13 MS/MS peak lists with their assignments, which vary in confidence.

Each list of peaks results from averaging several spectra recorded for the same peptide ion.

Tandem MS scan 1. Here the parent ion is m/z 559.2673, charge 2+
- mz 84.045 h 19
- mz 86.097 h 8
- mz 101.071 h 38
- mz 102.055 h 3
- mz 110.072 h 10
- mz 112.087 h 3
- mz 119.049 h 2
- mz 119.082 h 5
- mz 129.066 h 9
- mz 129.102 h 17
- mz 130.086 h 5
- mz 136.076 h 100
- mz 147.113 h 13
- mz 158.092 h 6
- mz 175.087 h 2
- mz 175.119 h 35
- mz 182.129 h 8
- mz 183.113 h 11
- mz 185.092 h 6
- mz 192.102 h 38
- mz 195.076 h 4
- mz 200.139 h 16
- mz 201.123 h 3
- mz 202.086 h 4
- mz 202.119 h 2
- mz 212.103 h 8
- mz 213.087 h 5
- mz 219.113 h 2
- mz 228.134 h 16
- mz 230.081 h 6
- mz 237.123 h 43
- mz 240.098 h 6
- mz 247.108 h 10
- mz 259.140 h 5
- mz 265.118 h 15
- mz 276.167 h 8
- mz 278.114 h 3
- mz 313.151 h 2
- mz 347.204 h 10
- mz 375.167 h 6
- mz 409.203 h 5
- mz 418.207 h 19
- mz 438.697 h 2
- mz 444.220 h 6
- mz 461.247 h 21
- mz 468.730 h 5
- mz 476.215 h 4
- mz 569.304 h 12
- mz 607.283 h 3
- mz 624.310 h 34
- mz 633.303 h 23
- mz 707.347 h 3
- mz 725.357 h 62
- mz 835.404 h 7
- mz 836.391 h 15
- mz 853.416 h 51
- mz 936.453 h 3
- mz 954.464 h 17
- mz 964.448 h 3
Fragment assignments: 175.119 (y1 +R), 276.167 (y2 +T), 347.204 (y3 +A), 461.247 (y4 +N), 624.310 (y5 +Y), 725.357 (y6 +T), 853.416 (y7 +Q), 954.464 (y8 +T), 265.118 (b2 +YT), 158.092 (y1-NH3), 259.140 (y2-NH3), 444.220 (y4-NH3), 607.283 (y5-NH3), 707.347 (y6-H2O), 835.404 (y7-H2O), 836.391 (y7-NH3), 418.207 (y7-H2O++), 936.453 (y8-H2O), 468.730 (y8-H2O++), 247.108 (b2-H2O), 375.167 (b3-H2O), 476.215 (b4-H2O), 237.123 (a2), 278.114 (YN internal), 84.045 (immonium Q-NH3), 101.071 (immonium Q), 112.087 (immonium R-NH3), 136.076 (immonium Y)
Sequences that fit: {"YTQTYNATR": "99%"}
Matched intensity: 68%
Cleavages seen: 8 of 8
Species: Escherichia coli

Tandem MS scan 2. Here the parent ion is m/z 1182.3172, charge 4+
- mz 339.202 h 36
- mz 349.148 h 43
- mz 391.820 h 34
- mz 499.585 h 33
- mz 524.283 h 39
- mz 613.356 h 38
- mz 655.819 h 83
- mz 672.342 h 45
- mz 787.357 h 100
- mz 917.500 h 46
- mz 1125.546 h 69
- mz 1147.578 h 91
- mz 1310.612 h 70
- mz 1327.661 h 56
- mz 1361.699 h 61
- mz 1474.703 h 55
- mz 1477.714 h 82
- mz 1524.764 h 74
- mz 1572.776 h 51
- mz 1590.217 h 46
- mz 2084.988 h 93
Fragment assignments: 917.500 (y8), 1147.578 (y10 +TE), 1361.699 (y12 +TI), 1524.764 (y13 +Y), 2084.988 (y17), 672.342 (b5), 787.357 (b6 +D), 1125.546 (b9 +PLQ), 1310.612 (b11 +NA), 655.819 (b11++), 1572.776 (b13 +YV), 613.356 (y5-NH3), 339.202 (PLQ internal), 349.148 (NAY internal), 524.283 (PLQNA internal)
Sequences that fit: {"WLDEKDPLQNAYVQAN[Deamidated]GQVIN[Deamidated]QDPYHYYTITESAEQELIK": "40%", "WLDEKDPLQNAYVQ[Deamidated]AN[Deamidated]GQVINQDPYHYYTITESAEQELIK": "25%", "WLDEKDPLQNAYVQAN[Deamidated]GQ[Deamidated]VINQDPYHYYTITESAEQELIK": "10%", "WLDEKDPLQN[Deamidated]AYVQAN[Deamidated]GQVINQDPYHYYTITESAEQELIK": "5%", "other": "20%"}
Too few site-determining ions to place the modification firmly.
Species: Escherichia coli

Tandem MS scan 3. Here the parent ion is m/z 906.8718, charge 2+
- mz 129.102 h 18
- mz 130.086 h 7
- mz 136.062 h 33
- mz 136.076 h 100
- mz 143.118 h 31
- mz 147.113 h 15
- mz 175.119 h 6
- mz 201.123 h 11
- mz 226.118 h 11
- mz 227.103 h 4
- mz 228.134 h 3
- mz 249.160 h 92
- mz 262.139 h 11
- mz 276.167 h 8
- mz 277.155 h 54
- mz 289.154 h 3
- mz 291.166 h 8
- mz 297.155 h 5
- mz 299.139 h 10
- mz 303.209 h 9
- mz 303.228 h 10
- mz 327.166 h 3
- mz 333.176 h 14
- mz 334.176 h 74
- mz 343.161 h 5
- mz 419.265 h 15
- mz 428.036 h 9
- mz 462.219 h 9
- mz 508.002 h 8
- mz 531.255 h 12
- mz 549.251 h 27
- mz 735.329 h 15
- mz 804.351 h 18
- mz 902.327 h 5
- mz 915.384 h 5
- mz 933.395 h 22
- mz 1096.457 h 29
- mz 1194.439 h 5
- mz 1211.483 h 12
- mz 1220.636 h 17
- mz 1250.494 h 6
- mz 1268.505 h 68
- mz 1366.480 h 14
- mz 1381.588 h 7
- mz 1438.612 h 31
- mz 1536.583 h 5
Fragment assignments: 147.113 (y1 +K), 262.139 (y2 +D), 333.176 (y3 +A), 462.219 (y4 +E), 549.251 (y5 +S), 735.329 (y6 +W), 902.327 (y7 +S[Phospho]), 1194.439 (y9 +YE), 1366.480 (y11 +GD), 1536.583 (y13 +GI), 277.155 (b2 +YL), 334.176 (b3 +G), 129.102 (y1-H2O), 130.086 (y1-NH3), 804.351 (y7-H3PO4), 933.395 (y8-H3PO4), 1096.457 (y9-H3PO4), 1211.483 (y10-H3PO4), 1268.505 (y11-H3PO4), 1381.588 (y12-H3PO4), 1438.612 (y13-H3PO4), 249.160 (a2), 228.134 (GIG internal), 343.161 (GIGD internal), 136.076 (immonium Y)
Sequences that fit: {"YLGIGDYES[Phospho]WSEADK": "98%"}
Matched intensity: 75%
Cleavages seen: 11 of 14
Species: Escherichia coli

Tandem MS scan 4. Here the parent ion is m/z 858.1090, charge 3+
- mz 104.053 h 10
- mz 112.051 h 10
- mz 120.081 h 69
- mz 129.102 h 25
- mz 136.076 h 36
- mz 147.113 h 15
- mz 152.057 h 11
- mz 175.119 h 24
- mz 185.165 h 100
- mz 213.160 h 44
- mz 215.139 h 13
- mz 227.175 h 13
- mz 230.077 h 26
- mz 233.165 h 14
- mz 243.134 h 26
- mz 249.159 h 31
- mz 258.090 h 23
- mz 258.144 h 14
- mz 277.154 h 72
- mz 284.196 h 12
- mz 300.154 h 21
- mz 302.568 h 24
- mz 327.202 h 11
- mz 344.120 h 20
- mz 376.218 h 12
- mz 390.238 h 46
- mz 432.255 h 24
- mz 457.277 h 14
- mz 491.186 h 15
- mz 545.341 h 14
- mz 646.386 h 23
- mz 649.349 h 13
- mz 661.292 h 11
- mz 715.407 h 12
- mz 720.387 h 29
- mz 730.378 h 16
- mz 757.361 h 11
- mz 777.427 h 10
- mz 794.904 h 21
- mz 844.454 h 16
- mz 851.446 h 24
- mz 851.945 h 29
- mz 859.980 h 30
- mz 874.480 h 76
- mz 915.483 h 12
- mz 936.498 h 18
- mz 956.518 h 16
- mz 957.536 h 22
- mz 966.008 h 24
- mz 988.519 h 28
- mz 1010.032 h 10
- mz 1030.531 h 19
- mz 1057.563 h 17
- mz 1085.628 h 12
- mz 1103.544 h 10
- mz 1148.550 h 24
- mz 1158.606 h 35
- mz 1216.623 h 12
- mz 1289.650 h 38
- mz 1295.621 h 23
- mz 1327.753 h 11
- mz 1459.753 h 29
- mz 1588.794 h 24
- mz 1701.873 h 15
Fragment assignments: 175.119 (y1 +R), 432.255 (y4 +SLG), 545.341 (y5 +L), 646.386 (y6 +T), 777.427 (y7 +M), 874.480 (y8 +P), 988.519 (y9 +N), 1148.550 (y10 +C[Carbamidomethyl]), 1295.621 (y11 +F), 277.154 (b2 +YL), 390.238 (b3 +L), 249.159 (a2), 258.144 (SLG internal), 104.053 (immonium M), 120.081 (immonium F), 136.076 (immonium Y)
Sequences that fit: {"YLLLPC[Carbamidomethyl]IGTFVFC[Carbamidomethyl]NPMTLSLGR": "99%"}
Matched intensity: 35%
Cleavages seen: 11 of 21
Species: Escherichia coli

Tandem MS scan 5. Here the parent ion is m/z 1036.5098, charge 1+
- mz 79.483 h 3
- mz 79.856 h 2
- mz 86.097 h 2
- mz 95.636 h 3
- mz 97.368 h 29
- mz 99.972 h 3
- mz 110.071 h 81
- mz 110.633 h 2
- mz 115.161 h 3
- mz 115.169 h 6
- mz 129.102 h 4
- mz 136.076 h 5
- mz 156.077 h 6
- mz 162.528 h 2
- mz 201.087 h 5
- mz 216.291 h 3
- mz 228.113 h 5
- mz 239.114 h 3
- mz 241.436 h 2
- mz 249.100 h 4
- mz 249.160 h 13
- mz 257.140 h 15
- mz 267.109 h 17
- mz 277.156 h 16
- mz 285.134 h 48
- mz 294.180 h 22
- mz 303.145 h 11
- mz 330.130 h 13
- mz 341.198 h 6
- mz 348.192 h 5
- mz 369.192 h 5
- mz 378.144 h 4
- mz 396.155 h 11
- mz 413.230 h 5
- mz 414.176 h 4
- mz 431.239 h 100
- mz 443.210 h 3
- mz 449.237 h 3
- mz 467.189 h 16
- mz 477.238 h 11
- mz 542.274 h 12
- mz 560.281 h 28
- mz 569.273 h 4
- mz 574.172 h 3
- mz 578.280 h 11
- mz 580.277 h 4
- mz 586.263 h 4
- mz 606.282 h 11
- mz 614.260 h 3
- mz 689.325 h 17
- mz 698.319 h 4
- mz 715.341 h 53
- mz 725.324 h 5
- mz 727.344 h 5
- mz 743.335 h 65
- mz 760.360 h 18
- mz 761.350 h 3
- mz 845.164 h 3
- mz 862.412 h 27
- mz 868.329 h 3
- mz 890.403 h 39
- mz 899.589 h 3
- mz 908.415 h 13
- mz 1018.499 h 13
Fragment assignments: 294.180 (y2 +FK), 431.239 (y3 +H), 560.281 (y4 +E), 689.325 (y5 +E), 760.360 (y6 +A), 277.156 (b2 +YL), 348.192 (b3 +A), 477.238 (b4 +E), 606.282 (b5 +E), 743.335 (b6 +H), 890.403 (b7 +F), 129.102 (y1-H2O), 413.230 (y3-H2O), 542.274 (y4-H2O), 725.324 (b6-H2O), 249.160 (a2), 449.237 (a4), 578.280 (a5), 715.341 (a6), 862.412 (a7), 1018.499 (precursor-H2O), 201.087 (AE internal), 239.114 (EH-CO internal), 249.100 (EH-H2O internal), 257.140 (HF-CO internal), 267.109 (EH internal), 285.134 (HF internal), 330.130 (AEE internal), 378.144 (EEH-H2O internal), 396.155 (EEH internal), 414.176 (EHF internal), 443.210 (LAEE internal), 467.189 (AEEH internal), 86.097 (immonium L/I), 110.071 (immonium H), 136.076 (immonium Y), 761.350 (y6 isotope)
Sequences that fit: {"YLAEEHFK": "99%"}
Matched intensity: 83%
Cleavages seen: 6 of 7
Species: Escherichia coli

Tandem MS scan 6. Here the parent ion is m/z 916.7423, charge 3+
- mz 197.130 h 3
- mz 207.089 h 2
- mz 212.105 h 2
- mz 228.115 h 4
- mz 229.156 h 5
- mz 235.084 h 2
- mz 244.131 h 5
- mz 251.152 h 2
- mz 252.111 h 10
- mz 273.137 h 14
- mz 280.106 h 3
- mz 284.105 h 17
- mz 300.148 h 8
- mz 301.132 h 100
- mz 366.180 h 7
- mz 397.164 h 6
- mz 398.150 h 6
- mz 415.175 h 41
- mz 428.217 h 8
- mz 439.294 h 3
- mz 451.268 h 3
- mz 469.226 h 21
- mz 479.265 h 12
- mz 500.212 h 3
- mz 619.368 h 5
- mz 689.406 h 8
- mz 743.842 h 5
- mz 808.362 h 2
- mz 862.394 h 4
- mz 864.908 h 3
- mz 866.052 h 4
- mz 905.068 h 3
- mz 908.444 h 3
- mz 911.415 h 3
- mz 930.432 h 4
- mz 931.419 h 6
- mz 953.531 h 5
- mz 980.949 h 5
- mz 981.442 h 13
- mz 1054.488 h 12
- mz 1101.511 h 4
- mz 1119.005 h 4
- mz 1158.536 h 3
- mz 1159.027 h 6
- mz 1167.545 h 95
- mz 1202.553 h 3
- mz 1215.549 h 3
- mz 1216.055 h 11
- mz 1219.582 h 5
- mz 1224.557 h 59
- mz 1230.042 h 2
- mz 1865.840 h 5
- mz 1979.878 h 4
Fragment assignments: 469.226 (y3 +MYR), 981.442 (y7), 743.842 (y10++ +WYR), 808.362 (y11++ +E), 864.908 (y12++ +L), 930.432 (y13++ +M), 980.949 (y14++ +T), 1054.488 (y15++ +F), 1119.005 (y16++ +E), 1167.545 (y17++ +P), 1224.557 (y18++ +N), 862.394 (y19+++ +H), 301.132 (b2 +YH), 415.175 (b3 +N), 1158.536 (y17-H2O++), 1159.027 (y17-NH3++), 1215.549 (y18-H2O++), 1216.055 (y18-NH3++), 397.164 (b3-H2O), 398.150 (b3-NH3), 273.137 (a2), 212.105 (NP internal), 252.111 (HN internal)
Sequences that fit: {"YHNPEFTMLEWYRPHYDMYR": "99%"}
Matched intensity: 75%
Cleavages seen: 12 of 19
Species: Escherichia coli

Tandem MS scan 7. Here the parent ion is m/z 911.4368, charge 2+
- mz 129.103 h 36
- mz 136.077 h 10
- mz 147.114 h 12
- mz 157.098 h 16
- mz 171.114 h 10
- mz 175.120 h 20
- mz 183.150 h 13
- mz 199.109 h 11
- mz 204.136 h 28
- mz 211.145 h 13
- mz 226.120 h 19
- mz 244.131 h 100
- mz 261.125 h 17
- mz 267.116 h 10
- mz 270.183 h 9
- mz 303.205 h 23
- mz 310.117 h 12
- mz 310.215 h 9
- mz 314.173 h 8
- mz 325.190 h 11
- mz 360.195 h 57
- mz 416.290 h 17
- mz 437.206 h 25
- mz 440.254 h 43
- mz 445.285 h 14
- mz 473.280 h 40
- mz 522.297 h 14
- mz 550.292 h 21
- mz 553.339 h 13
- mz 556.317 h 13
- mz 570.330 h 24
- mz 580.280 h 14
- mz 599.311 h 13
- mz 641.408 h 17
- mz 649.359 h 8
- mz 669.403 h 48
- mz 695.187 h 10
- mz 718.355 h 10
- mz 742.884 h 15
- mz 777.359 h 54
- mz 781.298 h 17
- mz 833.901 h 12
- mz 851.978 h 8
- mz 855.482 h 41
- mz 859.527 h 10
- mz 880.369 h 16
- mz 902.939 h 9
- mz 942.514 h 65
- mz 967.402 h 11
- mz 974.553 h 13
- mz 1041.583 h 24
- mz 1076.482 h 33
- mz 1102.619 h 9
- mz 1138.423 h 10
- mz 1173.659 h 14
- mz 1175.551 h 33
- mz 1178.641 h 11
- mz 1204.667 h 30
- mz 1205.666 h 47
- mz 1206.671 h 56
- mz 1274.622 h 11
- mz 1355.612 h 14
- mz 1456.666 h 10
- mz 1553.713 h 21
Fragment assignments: 175.120 (y1 +R), 855.482 (y7), 942.514 (y8 +S), 1041.583 (y9 +V), 1178.641 (y10 +H), 781.298 (b6), 880.369 (b7 +V), 967.402 (b8 +S), 267.116 (a2), 136.077 (immonium Y)
Sequences that fit: {"YMSFDHVSPPEMLLR": "90%"}
Matched intensity: 16%
Cleavages seen: 5 of 14
Species: Escherichia coli

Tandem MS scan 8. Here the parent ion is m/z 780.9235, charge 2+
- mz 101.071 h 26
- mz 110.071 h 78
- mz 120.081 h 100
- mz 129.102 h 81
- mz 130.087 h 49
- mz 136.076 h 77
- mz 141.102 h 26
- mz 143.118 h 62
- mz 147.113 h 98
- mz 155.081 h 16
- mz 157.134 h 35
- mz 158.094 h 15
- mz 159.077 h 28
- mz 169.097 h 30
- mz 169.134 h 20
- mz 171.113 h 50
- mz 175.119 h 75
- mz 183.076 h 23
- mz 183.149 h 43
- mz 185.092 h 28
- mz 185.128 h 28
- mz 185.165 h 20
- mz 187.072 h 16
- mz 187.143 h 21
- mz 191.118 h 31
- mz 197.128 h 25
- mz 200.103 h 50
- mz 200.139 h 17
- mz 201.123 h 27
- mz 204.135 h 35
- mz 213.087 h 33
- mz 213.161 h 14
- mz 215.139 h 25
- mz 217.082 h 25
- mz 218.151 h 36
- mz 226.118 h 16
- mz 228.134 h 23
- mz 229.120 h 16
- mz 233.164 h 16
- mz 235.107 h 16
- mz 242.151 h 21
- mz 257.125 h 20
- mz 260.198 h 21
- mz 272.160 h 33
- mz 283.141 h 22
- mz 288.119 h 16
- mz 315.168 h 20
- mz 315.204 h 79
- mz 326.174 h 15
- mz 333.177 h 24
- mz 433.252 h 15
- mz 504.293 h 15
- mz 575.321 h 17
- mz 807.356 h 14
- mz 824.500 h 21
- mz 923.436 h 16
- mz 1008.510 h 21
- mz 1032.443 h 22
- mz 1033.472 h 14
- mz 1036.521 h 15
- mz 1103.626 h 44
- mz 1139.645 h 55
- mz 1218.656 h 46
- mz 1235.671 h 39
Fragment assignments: 169.097 (y1 +K-[Cation:Na]), 1235.671 (y12), 213.087 (b2 +DP), 326.174 (b3 +I), 433.252 (y4-NH3), 1218.656 (y12-NH3), 185.092 (a2), 101.071 (immonium Q), 120.081 (immonium F)
Sequences that fit: {"DPISQAAFALPLPAK plus a sodium ion in place of a proton (+21.982 Da), site not determined": "60%", "other": "40%"}

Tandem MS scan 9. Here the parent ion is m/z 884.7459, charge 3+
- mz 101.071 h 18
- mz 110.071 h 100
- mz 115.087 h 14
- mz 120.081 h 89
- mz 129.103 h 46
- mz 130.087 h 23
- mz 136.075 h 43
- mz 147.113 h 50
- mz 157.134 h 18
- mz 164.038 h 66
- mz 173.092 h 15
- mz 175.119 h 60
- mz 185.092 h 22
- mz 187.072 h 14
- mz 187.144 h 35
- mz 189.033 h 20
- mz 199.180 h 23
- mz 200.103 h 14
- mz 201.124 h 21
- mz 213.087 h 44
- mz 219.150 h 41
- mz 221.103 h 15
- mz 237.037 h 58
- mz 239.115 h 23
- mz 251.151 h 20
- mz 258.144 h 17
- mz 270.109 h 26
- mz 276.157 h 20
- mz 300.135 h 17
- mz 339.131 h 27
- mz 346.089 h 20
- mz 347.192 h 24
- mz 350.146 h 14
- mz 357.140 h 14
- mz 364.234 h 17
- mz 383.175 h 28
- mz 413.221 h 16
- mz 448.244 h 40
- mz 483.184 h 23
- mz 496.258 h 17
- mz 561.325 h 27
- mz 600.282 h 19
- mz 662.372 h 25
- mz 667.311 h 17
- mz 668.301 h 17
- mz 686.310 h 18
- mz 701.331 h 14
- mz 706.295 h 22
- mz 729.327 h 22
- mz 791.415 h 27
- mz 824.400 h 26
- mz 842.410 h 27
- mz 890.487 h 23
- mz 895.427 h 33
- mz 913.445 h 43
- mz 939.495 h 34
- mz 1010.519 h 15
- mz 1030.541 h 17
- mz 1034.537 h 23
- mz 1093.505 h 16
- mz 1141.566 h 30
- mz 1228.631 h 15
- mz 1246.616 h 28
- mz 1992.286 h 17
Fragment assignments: 147.113 (y1 +K), 276.157 (y2 +E), 347.192 (y3 +A), 448.244 (y4 +T), 561.325 (y5 +L), 662.372 (y6 +T), 791.415 (y7 +E), 890.487 (y8 +V), 1034.537 (y10 +GS), 1246.616 (y12 +PD), 729.327 (b6), 842.410 (b7 +L), 913.445 (b8 +A), 1141.566 (b10 +LD), 129.103 (y1-H2O), 130.087 (y1-NH3), 258.144 (y2-H2O), 1228.631 (y12-H2O), 824.400 (b7-H2O), 895.427 (b8-H2O), 219.150 (a2), 701.331 (a6), 173.092 (TA internal), 185.092 (PD-CO internal), 213.087 (PD internal), 221.103 (HT-H2O internal), 239.115 (HT internal), 270.109 (PDG internal), 357.140 (PDGS internal), 483.184 (DEHT internal), 110.071 (immonium H), 120.081 (immonium F)
Sequences that fit: {"FVDEHTLALDC[Hex]PDGSVETLTAEK": "99%"}
Matched intensity: 56%
Cleavages seen: 14 of 22
Species: Escherichia coli

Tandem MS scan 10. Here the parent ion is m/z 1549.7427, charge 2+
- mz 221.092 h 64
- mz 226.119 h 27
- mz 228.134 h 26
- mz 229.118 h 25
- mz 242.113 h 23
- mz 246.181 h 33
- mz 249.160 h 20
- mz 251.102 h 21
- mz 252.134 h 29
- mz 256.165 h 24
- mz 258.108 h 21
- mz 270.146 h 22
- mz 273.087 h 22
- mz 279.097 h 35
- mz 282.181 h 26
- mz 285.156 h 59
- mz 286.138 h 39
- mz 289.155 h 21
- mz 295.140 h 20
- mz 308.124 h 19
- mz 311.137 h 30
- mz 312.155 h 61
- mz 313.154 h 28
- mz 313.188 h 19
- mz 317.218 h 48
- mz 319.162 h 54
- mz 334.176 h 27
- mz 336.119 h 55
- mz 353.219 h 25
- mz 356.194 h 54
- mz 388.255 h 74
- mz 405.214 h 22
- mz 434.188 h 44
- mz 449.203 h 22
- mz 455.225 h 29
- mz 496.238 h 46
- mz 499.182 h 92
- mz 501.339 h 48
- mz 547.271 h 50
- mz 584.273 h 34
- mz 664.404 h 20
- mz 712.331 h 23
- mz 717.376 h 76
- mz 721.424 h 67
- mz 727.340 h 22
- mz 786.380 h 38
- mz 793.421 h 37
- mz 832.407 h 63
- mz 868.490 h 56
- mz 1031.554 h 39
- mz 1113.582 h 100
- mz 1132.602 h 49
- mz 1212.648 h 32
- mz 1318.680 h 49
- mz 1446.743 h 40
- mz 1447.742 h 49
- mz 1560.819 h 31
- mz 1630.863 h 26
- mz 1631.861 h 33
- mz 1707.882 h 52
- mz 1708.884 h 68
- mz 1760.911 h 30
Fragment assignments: 246.181 (y2 +VK), 317.218 (y3 +A), 388.255 (y4 +A), 501.339 (y5 +L), 664.404 (y6 +Y), 721.424 (y7 +G), 868.490 (y8 +F), 1031.554 (y9 +Y), 1132.602 (y10 +T), 1318.680 (y11 +W), 1560.819 (y13 +IQ[Deamidated]), 221.092 (b2 +YG), 499.182 (b4 +YD), 226.119 (GPA internal), 242.113 (SGP internal), 252.134 (PAT-H2O internal), 256.165 (LAA internal), 270.146 (PAT internal), 313.154 (SGPA internal), 334.176 (GYL internal), 336.119 (GYD internal), 405.214 (GYLA internal), 449.203 (GYDI internal), 455.225 (PATNA internal)
Sequences that fit: {"YGYDISGPATNAQEAIQ[Deamidated]WTYFGYLAAVK": "50%", "YGYDISGPATN[Deamidated]AQEAIQWTYFGYLAAVK": "45%"}
Too few site-determining ions to place the modification firmly.
Species: Escherichia coli

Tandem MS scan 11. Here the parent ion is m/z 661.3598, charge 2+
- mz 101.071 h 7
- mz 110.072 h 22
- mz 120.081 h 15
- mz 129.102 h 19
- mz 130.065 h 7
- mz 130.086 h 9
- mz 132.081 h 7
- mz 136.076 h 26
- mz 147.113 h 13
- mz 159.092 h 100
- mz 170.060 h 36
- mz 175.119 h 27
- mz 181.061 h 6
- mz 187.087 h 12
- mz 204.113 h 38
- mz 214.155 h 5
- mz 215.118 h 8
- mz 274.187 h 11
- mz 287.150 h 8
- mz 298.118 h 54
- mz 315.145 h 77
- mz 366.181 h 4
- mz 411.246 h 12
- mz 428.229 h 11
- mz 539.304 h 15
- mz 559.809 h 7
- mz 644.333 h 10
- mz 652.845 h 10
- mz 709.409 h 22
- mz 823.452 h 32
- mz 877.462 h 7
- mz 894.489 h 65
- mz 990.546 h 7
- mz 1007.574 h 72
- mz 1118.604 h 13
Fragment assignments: 175.119 (y1 +R), 274.187 (y2 +V), 411.246 (y3 +H), 539.304 (y4 +Q), 709.409 (y6 +GI), 823.452 (y7 +N), 894.489 (y8 +A), 1007.574 (y9 +I), 315.145 (b2 +WQ), 428.229 (b3 +I), 877.462 (y8-NH3), 990.546 (y9-NH3), 1118.604 (y10-NH3), 559.809 (y10-NH3++), 298.118 (b2-NH3), 287.150 (a2), 652.845 (precursor-NH3++), 101.071 (immonium Q), 110.072 (immonium H), 159.092 (immonium W)
Sequences that fit: {"WQIANGIQHVR": "99%"}
Matched intensity: 73%
Cleavages seen: 8 of 10
Species: Escherichia coli

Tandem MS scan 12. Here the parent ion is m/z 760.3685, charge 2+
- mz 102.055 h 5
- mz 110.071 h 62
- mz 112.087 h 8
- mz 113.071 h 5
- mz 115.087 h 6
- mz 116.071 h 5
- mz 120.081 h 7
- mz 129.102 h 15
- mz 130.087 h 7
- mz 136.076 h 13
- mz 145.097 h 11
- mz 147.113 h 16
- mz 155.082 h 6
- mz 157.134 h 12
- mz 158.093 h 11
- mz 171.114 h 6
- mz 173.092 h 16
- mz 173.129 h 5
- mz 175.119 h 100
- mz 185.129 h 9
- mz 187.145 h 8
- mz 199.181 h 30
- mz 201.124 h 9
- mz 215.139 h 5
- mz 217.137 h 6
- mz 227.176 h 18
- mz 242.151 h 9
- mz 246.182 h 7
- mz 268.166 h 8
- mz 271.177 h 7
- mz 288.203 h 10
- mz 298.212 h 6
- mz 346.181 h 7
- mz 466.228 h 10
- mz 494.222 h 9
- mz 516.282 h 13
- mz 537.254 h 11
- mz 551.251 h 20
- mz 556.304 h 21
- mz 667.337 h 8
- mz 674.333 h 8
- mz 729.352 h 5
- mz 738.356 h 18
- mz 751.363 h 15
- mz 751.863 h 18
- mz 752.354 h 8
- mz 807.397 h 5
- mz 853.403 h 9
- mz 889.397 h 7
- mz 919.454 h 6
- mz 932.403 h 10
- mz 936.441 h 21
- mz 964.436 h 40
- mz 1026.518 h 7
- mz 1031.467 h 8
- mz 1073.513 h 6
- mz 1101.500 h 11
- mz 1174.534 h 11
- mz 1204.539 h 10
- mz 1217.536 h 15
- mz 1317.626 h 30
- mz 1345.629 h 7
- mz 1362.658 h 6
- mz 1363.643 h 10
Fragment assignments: 175.119 (y1 +R), 288.203 (y2 +L), 556.304 (y4 +HM), 1026.518 (y9), 674.333 (y12++ +LGE[Cation:Na]), 173.092 (b2 +AT), 494.222 (b5 +LGE[Cation:Na]), 964.436 (b10), 1101.500 (b11 +H), 551.251 (b11++), 1345.629 (b13 +ML), 158.093 (y1-NH3), 271.177 (y2-NH3), 667.337 (y5-H2O), 853.403 (y7-NH3), 1217.536 (y11-NH3), 155.082 (b2-H2O), 268.166 (b3-H2O), 145.097 (a2), 466.228 (a5), 936.441 (a10), 1073.513 (a11), 1317.626 (a13), 751.363 (precursor-H2O++), 751.863 (precursor-NH3++), 171.114 (LG internal), 187.145 (TL-CO internal), 215.139 (TL internal), 102.055 (immonium E), 110.071 (immonium H), 112.087 (immonium R-NH3), 752.354 (precursor-NH3++ isotope)
Sequences that fit: {"ATLGEVGNAEHMLR with a sodium ion in place of a proton (+21.982 Da) (unlocalised)": "90%"}
Species: Escherichia coli

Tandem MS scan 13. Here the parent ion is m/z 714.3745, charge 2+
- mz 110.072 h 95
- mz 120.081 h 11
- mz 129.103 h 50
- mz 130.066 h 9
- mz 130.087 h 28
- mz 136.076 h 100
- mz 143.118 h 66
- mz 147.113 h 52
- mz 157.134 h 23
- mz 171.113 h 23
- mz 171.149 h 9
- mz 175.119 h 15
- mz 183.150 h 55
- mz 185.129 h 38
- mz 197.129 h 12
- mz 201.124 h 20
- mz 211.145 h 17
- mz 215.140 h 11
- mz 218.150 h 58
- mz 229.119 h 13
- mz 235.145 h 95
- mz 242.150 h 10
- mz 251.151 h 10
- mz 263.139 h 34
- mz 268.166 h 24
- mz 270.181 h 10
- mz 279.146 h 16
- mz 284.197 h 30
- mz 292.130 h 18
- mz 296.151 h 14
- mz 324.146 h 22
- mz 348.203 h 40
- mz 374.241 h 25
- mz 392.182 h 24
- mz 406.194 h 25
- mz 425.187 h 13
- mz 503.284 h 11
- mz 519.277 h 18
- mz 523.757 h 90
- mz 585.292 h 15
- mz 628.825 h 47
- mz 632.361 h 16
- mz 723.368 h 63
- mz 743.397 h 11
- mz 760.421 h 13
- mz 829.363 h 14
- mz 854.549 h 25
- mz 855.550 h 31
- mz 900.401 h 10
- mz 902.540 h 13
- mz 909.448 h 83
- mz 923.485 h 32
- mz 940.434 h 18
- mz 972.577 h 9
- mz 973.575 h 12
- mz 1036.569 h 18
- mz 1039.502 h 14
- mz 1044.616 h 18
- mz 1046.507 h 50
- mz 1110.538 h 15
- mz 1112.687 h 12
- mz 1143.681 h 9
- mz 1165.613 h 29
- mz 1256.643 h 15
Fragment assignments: 147.113 (y1 +K), 406.194 (y4 +SGD), 519.277 (y5 +L), 632.361 (y6 +L), 760.421 (y7 +Q), 923.485 (y8 +Y), 1036.569 (y9 +I), 1165.613 (y10 +E), 263.139 (b2 +YV), 392.182 (b3 +E), 129.103 (y1-H2O), 130.087 (y1-NH3), 743.397 (y7-NH3), 235.145 (a2), 136.076 (immonium Y)
Sequences that fit: {"YVEIYQLLSGDK": "99%"}
Matched intensity: 30%
Cleavages seen: 8 of 11

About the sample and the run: Sample origin: Escherichia coli. Spectra were acquired by HCD fragmentation.